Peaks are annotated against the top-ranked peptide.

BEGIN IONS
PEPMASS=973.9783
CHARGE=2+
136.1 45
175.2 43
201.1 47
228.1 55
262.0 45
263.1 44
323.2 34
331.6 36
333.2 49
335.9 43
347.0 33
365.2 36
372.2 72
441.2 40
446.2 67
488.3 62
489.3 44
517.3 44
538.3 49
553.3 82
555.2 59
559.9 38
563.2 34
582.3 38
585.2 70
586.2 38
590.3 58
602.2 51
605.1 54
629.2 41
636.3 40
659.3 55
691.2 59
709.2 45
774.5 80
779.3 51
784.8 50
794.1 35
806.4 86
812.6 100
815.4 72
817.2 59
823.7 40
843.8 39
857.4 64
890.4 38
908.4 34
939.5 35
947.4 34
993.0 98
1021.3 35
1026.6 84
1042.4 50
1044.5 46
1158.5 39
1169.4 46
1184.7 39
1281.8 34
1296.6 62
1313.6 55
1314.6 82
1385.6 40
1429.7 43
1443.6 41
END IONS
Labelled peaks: 262.0 y2, 553.3 y4, 1042.4 y8, 1313.6 y11, 563.2 b6, 691.2 b8, 136.1 Imm-Y
Assignment: GLSTGFAGVDNDLFYKDK (90%)
Molecular formula: C88H131N21O29
Calculated monoisotopic mass: 1945.9422 Da
Precursor error: -0.1 ppm
Share of listed intensity explained: 11%
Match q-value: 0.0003
Observed mass: 1945.942 Da

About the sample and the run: The sample under study is from Trichodesmium erythraeum IMS101. The sample: strain: IMS101. Proteolytic enzyme: trypsin. Spectra were acquired on Orbitrap Fusion. Low-resolution MS/MS; allow 0.5 m/z on fragment masses.